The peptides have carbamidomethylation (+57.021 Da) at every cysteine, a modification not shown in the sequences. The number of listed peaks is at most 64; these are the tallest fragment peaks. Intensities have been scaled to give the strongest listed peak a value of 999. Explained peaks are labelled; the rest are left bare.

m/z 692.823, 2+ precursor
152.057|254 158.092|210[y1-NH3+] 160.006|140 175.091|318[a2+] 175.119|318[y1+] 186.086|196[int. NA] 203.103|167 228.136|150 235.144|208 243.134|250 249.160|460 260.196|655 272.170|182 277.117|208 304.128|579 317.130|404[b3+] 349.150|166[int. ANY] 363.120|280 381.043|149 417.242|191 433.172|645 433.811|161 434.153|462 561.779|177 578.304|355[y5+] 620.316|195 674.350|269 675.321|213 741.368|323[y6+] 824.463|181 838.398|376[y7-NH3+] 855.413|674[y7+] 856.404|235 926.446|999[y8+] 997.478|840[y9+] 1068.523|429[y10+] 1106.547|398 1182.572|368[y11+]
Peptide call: AMNAAANYAFANR
Reliability: 99%
Lower-ranked matches: none close
Molecular formula: C59H89N19O18S | Protein: tRNA-splicing ligase RtcB (rtcB, O66450) | Protein positions: 286-298

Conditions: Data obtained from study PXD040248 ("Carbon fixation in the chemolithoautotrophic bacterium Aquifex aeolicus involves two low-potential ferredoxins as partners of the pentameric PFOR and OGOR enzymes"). Organism: Aquifex aeolicus. Protein digestion was performed with trypsin. Instrument used: Q Exactive. Fragmentation used: HCD.